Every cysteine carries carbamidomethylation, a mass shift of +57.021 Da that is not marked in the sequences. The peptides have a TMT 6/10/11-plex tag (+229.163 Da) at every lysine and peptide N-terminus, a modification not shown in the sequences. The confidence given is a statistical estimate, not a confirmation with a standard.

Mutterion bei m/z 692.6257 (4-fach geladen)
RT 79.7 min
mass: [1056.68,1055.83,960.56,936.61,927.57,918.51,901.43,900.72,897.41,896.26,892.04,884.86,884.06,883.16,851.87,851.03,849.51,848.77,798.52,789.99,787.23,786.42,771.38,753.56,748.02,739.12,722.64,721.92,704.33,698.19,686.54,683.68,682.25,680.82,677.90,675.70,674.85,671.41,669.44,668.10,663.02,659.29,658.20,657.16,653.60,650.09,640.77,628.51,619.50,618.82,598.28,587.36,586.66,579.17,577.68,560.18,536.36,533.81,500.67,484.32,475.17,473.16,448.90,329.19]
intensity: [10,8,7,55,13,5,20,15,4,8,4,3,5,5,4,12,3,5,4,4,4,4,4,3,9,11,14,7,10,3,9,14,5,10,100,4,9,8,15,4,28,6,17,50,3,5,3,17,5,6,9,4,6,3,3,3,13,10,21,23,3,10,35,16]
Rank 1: AQGEASNLATTVAEEVAPAAPSPK, very high, 99%
Modified residues: only the fixed ones
Molecular formula: C114[13C]8H201N29[15N]2O41
Calculated monoisotopic mass: 2766.4805 Da
Precursor error: -2.5 ppm
Share of listed intensity explained: 61%
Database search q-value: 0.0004
Protein's organism: Mus musculus
Neutral mass: 2766.474 Da
Identified fragments:
677.90 → b12-H2O^2
936.61 → b17^2
657.16 → y4
448.90 → y7^2
663.02 → y11^2
484.32 → y8^2
901.43 → b16^2
658.20 → y4 13C
329.19 → y4^2
669.44 → b5-NH3
722.64 → b13^2
927.57 → b17-H2O^2
739.12 → y13-H2O^2
533.81 → y9^2
473.16 → y2
686.54 → b5
598.28 → b4-NH3 or y10^2
748.02 → y13^2
798.52 → y14^2

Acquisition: The sample analysed here came from Mus musculus. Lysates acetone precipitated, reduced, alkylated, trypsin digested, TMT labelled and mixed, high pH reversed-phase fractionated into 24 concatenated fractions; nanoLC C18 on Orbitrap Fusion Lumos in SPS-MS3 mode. The protease used was trypsin. How were the ions fragmented? By CID. Expect fragment mass errors of up to 0.5 m/z.